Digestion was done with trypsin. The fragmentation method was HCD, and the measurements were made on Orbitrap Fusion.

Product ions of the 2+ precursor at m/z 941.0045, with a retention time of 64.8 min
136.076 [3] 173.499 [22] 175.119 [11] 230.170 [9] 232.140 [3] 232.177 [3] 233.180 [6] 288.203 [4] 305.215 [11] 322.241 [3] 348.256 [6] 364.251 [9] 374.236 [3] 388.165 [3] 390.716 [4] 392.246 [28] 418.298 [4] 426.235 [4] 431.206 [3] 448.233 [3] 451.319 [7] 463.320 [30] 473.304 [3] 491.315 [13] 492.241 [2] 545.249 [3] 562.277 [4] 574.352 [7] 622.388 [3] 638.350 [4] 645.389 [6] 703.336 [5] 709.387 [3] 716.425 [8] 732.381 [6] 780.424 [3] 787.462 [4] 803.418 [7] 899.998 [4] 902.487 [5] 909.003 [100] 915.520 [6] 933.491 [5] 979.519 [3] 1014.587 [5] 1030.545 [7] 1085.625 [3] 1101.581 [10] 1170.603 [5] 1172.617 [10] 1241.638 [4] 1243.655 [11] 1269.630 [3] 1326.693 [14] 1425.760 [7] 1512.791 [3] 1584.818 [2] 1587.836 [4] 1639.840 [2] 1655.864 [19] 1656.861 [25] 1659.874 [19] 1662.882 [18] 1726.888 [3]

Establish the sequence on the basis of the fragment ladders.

The precursor appears at m/z 941.0045 with charge 2+; its neutral mass is 1879.994 Da.

The y-ion series, read from the C-terminus, with a start of 19.018 (water plus a proton):
y1 175.119: +156.101 = R
y2 288.203: +113.084 = L/I
y3 448.233: +160.030 = C(+57.02)
y4 562.277: +114.044 = N
y6 732.381: +170.104 = a gap that fits A + V, or G + L/I (order open)
y7 803.418: +71.037 = A
y8 902.487: +99.069 = V
y9 1030.545: +128.058 = Q
y10 1101.581: +71.036 = A
y11 1172.617: +71.036 = A
y12 1243.655: +71.038 = A
Subtracting the last y ion from MH+: 637.35 = a gap that fits F + W, after taking off the terminal +304.21 (order open)

b-ion ladder, read starting at the N-terminus, from a single proton (1.007):
b1 392.246: +391.239 = S with the terminal +304.21
b2 491.315: +99.069 = V
b3 638.350: +147.035 = M(+15.99)
b4 709.387: +71.037 = A
b5 780.424: +71.037 = A
b7 979.519: +199.095 = a gap that fits A + Q (order open)

What the steps support is [TMTpro]-SVM[Oxidation]AAAQVA(170.104 Da)NC[Carbamidomethyl]LR; they leave the rest open. Leu and Ile weigh the same, so both are written L.

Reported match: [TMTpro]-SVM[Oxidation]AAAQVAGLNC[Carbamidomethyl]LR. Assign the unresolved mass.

GL weighs 170.106, for the gap of 170.104.
Calculated mass 1879.993 Da; observed 1879.994 Da.

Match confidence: 0.99
Labelled peaks: 175.119 is y1, 288.203 is y2, 305.215 is tag ion, 364.251 is a1, 388.165 is internal LNC[Carbamidomethyl], 392.246 is b1, 431.206 is y3-NH3, 448.233 is y3, 463.320 is a2, 473.304 is b2-H2O, 491.315 is b2, 545.249 is y4-NH3, 562.277 is y4, 574.352 is b3-CH4SO, 638.350 is b3, 645.389 is b4-CH4SO, 709.387 is b4, 716.425 is b5-CH4SO, 732.381 is y6, 780.424 is b5, 787.462 is b6-CH4SO, 803.418 is y7, 902.487 is y8, 909.003 is p-CH4SO++, 915.520 is b7-CH4SO, 979.519 is b7, 1014.587 is b8-CH4SO, 1030.545 is y9, 1085.625 is b9-CH4SO, 1101.581 is y10, 1172.617 is y11, 1243.655 is y12, 1326.693 is y13-CH4SO, 1425.760 is y14-CH4SO